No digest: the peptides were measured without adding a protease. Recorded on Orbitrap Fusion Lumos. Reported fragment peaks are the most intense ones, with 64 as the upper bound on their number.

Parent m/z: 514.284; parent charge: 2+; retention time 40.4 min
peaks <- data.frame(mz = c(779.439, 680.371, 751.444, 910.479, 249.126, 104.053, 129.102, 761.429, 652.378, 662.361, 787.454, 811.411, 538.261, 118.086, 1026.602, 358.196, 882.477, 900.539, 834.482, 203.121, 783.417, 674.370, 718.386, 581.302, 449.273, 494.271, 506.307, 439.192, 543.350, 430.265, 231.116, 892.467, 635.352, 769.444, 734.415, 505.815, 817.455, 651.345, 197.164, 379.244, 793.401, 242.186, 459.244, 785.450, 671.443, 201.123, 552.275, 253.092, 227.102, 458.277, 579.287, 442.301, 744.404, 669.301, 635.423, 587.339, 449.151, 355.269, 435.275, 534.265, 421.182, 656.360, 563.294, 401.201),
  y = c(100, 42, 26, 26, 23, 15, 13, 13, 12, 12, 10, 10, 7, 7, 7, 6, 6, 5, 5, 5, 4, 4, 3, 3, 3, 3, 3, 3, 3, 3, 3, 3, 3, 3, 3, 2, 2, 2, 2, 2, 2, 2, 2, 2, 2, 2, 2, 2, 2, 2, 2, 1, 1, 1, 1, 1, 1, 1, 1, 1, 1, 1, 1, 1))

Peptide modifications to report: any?
Negative.

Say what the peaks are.
imm M at 104.053 | y1+ at 118.086 | y2-H2O+ at 231.116 | b2+ at 242.186 | y2+ at 249.126 | int HD at 253.092 | b3+ at 379.244 | int DSVV at 401.201 | int HDSV at 439.192 | b4+ at 494.271 | b5-H2O+ at 563.294 | b5+ at 581.302 | a6+ at 652.378 | b6-H2O+ at 662.361 | b6+ at 680.371 | a7+ at 751.444 | b7-H2O+ at 761.429 | b7+ at 779.439 | b8-H2O+ at 892.467 | b8+ at 910.479

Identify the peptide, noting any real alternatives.
- KLHDSVVMV (confidence 99%)
Another precursor seems to contribute: KLLSKTPEL, charge 2, m/z 514.82; its peaks: b3+ at 355.269 | y3+ at 358.196 | b4+ at 442.301 | y4+ at 459.244 | y5+ at 587.339 | b6+ at 671.443 | y6+ at 674.370 | y7+ at 787.454 | y8+ at 900.539